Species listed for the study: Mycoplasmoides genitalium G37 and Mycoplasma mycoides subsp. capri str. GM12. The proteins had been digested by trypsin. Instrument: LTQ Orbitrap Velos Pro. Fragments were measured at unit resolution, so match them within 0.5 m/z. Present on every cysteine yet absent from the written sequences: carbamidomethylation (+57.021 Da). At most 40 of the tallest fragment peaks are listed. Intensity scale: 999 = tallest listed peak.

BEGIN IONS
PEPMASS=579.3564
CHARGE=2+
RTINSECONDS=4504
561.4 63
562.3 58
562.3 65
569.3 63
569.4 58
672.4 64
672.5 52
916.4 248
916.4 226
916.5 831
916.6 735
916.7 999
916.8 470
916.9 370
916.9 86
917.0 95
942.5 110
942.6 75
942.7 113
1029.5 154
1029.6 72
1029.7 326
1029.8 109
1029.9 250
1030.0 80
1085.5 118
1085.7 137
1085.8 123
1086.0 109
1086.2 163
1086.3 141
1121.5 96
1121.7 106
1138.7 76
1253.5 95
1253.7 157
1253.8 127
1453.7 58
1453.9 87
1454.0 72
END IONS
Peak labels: 672.4 [y7]; 916.7 [y9 +PF]; 1029.7 [y10 +L]
First choice: KLPFGIGQIGK - 0.90
Modified residues: none; Elemental formula: C55H92N14O13; Monoisotopic mass: 1156.6968 Da; Bonds covered: 3 of 10; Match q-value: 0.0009